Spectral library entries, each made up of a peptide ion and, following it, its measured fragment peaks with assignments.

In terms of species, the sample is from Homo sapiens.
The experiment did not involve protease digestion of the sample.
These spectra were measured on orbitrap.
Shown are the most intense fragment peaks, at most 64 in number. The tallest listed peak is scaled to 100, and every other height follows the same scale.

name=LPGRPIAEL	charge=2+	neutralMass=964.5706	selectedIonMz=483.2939
m/z (Th) | rel. int. % | annotation
--- | --- | ---
70.0649 | 47 | imm P
72.0813 | 26 | 
74.0606 | 3 | 
84.0449 | 7 | imm E-H2O
84.0813 | 5 | 
86.0969 | 92 | imm L/I
101.0712 | 4 | 
102.0553 | 8 | imm E
104.0531 | 5 | 
107.0495 | 3 | 
120.0810 | 23 | 
129.1024 | 12 | 
132.1017 | 28 | y1
136.0759 | 17 | 
143.1180 | 9 | 
165.0550 | 5 | 
166.0861 | 13 | 
171.1121 | 5 | 
173.0918 | 6 | AE-CO internal
182.0812 | 7 | 
183.1490 | 9 | a2
185.0924 | 3 | 
197.1281 | 6 | 
201.0869 | 7 | AE internal
211.1438 | 4 | b2
218.7341 | 3 | 
229.1543 | 2 | 
243.1334 | 18 | y2-H2O
246.1809 | 4 | 
253.1174 | 2 | 
311.1820 | 5 | PGR internal
343.1078 | 2 | 
343.1939 | 4 | 
347.2056 | 8 | 
350.1695 | 3 | 
393.1636 | 3 | 
402.1673 | 4 | 
521.3198 | 7 | b5
542.3165 | 2 | y5
543.3091 | 6 | 
548.3193 | 2 | 
564.3597 | 4 | 
588.3257 | 13 | 
592.3583 | 30 | PGRPIA internal
606.4105 | 3 | a6
616.3198 | 22 | 
624.3450 | 5 | 
634.4053 | 2 | b6
635.3486 | 3 | 
640.3577 | 11 | 
677.4425 | 5 | a7
693.4056 | 2 | 
705.4432 | 11 | b7
721.3959 | 70 | 
739.4079 | 4 | 
755.4403 | 35 | y7
782.3883 | 3 | 
794.4325 | 4 | 
800.4059 | 3 | 
806.4819 | 5 | a8
834.4784 | 33 | b8
852.4902 | 100 | y8
865.4729 | 2 | 
965.5936 | 3 | 
Confidence: 99%

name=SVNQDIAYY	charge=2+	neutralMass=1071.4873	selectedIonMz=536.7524
m/z (Th) | rel. int. % | annotation
--- | --- | ---
84.0453 | 2 | imm Q-NH3
84.0819 | 5 | 
86.0972 | 21 | imm L/I
87.0562 | 3 | imm N
88.0396 | 1 | imm D
91.0547 | 3 | 
101.0715 | 1 | imm Q
110.0718 | 3 | 
119.0493 | 4 | 
120.0815 | 10 | 
123.0445 | 1 | 
129.1024 | 9 | 
136.0760 | 100 | imm Y
146.3745 | 1 | 
159.1132 | 10 | a2
165.0549 | 27 | 
167.0558 | 5 | 
182.0817 | 44 | y1
187.1079 | 3 | b2
207.1132 | 7 | AY-CO internal
218.3656 | 2 | 
219.1506 | 3 | 
226.0820 | 2 | 
229.1194 | 2 | DI internal
235.1090 | 3 | AY internal
239.0952 | 2 | 
243.1093 | 8 | NQ internal
299.0623 | 20 | 
300.1566 | 2 | DIA internal
341.1106 | 2 | 
345.1451 | 11 | y2
357.1783 | 1 | QDI internal
358.1365 | 11 | NQD internal
359.0312 | 2 | 
415.0409 | 5 | 
471.2222 | 2 | NQDI internal
509.2017 | 3 | 
526.2284 | 3 | b5-H2O
544.2401 | 5 | b5
657.3245 | 1 | b6
710.3685 | 1 | 
825.4161 | 4 | 
Confidence: 99%

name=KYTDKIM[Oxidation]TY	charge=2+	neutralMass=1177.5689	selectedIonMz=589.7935
m/z (Th) | rel. int. % | annotation
--- | --- | ---
84.0437 | 6 | 
84.0813 | 83 | imm K-NH3
86.0972 | 9 | imm L/I
101.0715 | 11 | 
101.1081 | 6 | a1
110.0717 | 10 | 
120.0808 | 2 | 
129.1025 | 100 | 
136.0760 | 16 | imm Y
147.0767 | 3 | 
175.0714 | 1 | 
182.0814 | 8 | y1
183.1498 | 3 | 
185.0925 | 2 | 
218.9884 | 5 | 
228.1705 | 3 | 
235.1189 | 4 | 
244.1306 | 2 | 
247.1435 | 7 | 
261.1274 | 2 | 
265.1184 | 2 | y2-H2O
274.1552 | 1 | b2-H2O
275.1400 | 2 | b2-NH3
283.1290 | 7 | y2
292.1658 | 4 | b2
296.1340 | 1 | 
304.3723 | 2 | 
319.1411 | 8 | 
327.1648 | 1 | y5-H2O^2+
345.1780 | 2 | TDK internal
390.1957 | 2 | 
412.1531 | 3 | y3-H2O
416.1933 | 7 | 
430.1657 | 2 | y3
440.2461 | 2 | 
458.2640 | 5 | TDKI internal
473.2389 | 1 | 
490.2431 | 1 | b8-H2O^2+
504.2237 | 1 | 
508.2441 | 5 | b4
541.2979 | 1 | 
603.3132 | 2 | 
605.2959 | 2 | 
607.3394 | 1 | 
621.3218 | 7 | 
636.3336 | 1 | b5
704.3563 | 4 | 
731.4006 | 1 | b6-H2O
761.3706 | 2 | 
768.3641 | 2 | y6-H2O
779.3881 | 39 | 
786.3767 | 4 | y6
823.4204 | 3 | y7-CH4SO
869.4133 | 2 | y7-H2O
870.4033 | 2 | y7-NH3
875.4066 | 3 | 
887.4149 | 11 | y7
986.4666 | 5 | 
987.4982 | 2 | 
1032.4655 | 2 | y8-H2O
1050.4786 | 11 | y8
1114.5798 | 3 | 
1178.5757 | 10 | parent
1206.4163 | 1 | 
Confidence: 99%